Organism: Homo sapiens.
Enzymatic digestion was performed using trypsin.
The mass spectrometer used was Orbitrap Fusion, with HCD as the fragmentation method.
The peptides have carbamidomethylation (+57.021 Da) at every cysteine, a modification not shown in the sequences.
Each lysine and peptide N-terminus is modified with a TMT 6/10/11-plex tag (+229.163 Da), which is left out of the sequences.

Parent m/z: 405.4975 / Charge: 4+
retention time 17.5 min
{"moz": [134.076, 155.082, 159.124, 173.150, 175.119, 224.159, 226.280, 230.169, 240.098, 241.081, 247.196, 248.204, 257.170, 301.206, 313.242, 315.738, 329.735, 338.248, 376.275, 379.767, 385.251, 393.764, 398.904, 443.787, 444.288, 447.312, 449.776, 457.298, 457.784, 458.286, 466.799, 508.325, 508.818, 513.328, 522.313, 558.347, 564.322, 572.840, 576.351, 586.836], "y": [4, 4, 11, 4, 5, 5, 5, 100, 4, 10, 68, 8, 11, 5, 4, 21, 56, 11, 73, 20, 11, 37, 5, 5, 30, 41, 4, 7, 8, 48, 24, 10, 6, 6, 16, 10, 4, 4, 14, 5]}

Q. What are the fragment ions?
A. 224.159 -> y2++, 230.169 -> intact tag, 301.206 -> b1, 329.735 -> b2++, 376.275 -> y1, 385.251 -> b3-NH3++, 393.764 -> b3++, 447.312 -> y2, 449.776 -> b4-NH3++, 458.286 -> b4++, 522.313 -> b5++, 558.347 -> y3-H2O, 576.351 -> y3, 586.836 -> b6++

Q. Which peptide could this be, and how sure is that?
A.
* AKQEQEAK (0.99)

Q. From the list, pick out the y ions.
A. y1, y2 and y3.

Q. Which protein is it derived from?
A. Lupus La protein (SSB, P05455), residues 207 to 214.

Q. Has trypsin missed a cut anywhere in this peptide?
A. The chain stayed uncut after K2, which makes 1.